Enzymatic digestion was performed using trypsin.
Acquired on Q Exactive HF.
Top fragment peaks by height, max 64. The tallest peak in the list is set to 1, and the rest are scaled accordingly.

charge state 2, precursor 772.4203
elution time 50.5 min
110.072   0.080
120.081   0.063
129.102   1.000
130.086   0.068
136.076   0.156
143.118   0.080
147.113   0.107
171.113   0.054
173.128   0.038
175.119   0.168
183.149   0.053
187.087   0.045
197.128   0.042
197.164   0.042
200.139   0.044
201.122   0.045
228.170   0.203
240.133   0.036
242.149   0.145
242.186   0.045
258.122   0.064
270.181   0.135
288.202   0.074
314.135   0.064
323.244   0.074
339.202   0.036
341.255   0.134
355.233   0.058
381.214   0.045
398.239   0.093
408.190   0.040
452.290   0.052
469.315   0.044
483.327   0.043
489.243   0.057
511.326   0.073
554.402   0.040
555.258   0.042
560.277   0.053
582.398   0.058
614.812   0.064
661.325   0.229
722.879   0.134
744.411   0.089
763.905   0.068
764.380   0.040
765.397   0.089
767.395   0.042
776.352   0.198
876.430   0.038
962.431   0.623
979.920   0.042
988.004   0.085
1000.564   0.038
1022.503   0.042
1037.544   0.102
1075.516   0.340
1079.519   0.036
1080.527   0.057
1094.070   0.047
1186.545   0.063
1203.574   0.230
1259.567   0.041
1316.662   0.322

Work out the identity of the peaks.
mz,ion
175.119,y1
489.243,y4
560.277,y5
661.325,y6
776.352,y7
962.431,y8
1075.516,y9
1203.574,y10
1316.662,y11
722.879,y12++
228.170,b2
341.255,b3
469.315,b4
582.398,b5
1186.545,y10-NH3
323.244,b3-H2O
452.290,b4-NH3
554.402,a5
763.905,prec-NH3++
242.149,internal LQ
242.186,internal KL
355.233,internal LQI
483.327,internal KLQI

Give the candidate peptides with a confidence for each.
VKLQIWDTAGQER [90%]

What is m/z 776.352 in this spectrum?
Peak at m/z 776.352, assigned y7: the last 7 residues (DTAGQER), charge 1+.

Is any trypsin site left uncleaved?
1, after K2.

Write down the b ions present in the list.
b2, b3, b4 and b5.

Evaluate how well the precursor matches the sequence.
The deviation from the calculated m/z of 772.4150 is +6.9 ppm.